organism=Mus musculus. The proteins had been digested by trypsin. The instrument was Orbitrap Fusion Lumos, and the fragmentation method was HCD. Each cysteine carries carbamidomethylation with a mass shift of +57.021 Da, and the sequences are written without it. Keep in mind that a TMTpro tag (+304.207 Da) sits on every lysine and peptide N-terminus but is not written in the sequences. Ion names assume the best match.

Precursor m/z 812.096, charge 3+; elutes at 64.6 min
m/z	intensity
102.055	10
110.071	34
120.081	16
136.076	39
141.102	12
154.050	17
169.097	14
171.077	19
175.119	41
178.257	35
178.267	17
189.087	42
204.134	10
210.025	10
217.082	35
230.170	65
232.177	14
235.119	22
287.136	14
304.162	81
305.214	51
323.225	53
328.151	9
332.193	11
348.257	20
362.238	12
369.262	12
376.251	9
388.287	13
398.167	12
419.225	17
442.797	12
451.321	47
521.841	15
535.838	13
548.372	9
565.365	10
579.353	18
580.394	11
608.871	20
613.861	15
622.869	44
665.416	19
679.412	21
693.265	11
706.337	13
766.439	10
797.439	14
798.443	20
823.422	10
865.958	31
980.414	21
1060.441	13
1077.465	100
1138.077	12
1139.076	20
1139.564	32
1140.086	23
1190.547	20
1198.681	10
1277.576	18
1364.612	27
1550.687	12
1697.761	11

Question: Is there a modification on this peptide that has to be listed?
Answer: Negative.

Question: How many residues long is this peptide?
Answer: Its length is 15 residues.

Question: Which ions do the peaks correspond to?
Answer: 102.055 imm E | 120.081 imm F | 175.119 y1 | 287.136 y2-NH3 | 304.162 y2 | 305.214 tag ion | 369.262 b1++ | 442.797 b2++ | 535.838 b3++ | 579.353 b4++ | 613.861 b5-H2O++ | 622.869 b5++ | 679.412 b6++ | 693.265 y5 | 980.414 y8 | 1060.441 y9-NH3 | 1077.465 y9 | 1190.547 y10 | 1277.576 y11 | 1364.612 y12 | 1550.687 y13 | 1697.761 y14

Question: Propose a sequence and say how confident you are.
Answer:
#1 KFWSSLPSTVCNDER (confidence 99%)

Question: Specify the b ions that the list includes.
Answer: b1, b2, b3, b4, b5 and b6.

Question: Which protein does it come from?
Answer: Glypican-4 (Gpc4, P51655), residues 398 to 412.

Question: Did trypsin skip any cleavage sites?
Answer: 1 missed, following K1.

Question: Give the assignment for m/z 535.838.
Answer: The ion b3++ gives the peak at m/z 535.838; it corresponds to the first 3 residues (KFW), charge 2+.